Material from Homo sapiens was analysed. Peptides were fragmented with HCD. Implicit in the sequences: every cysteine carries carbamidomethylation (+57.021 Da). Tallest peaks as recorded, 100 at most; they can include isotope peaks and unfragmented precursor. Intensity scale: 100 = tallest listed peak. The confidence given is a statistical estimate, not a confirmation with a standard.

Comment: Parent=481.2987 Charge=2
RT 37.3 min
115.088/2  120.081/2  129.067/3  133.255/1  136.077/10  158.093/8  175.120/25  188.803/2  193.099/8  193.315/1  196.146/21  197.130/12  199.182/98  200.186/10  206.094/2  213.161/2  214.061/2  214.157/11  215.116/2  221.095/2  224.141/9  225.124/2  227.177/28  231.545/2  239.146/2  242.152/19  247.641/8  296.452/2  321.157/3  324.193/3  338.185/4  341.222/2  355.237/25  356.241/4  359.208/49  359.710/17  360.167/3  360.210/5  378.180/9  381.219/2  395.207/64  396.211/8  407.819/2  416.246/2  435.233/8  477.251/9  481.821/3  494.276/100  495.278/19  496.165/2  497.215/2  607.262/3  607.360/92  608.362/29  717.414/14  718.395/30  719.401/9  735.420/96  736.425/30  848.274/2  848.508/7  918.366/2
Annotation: 175.12 y1 | 338.19 y2 | 395.21 y3 | 494.28 y4 | 247.64 y4++ | 607.36 y5 | 735.42 y6 | 848.51 y7 | 227.18 b2 | 355.24 b3 | 158.09 y1-NH3 | 321.16 y2-NH3 | 378.18 y3-NH3 | 477.25 y4-NH3 | 718.40 y6-NH3 | 416.25 y7-NH3++ | 199.18 a2 | 193.10 int. GY-CO | 213.16 int. IV | 214.16 int. LQ-CO | 221.10 int. GY | 242.15 int. LQ | 341.22 int. QIV | 136.08 Imm-Y | 200.19 a2 isotope | 356.24 b3 isotope | 396.21 y3 isotope | 495.28 y4 isotope | 608.36 y5 isotope | 719.40 y6-NH3 isotope | 736.43 y6 isotope
Peptide call: LLQIVGYR
How sure: very high, 99%
Mods: none
Molecular formula: C45H76N12O11
Precursor error: +7.5 ppm
Share of listed intensity explained: 81%
Backbone bonds with an ion: 7 of 7
Protein match: ELMO domain-containing protein 1 (ELMOD1, Q8N336)
Organism: Homo sapiens
Neutral mass: 960.583 Da
Stretches of unproven order: none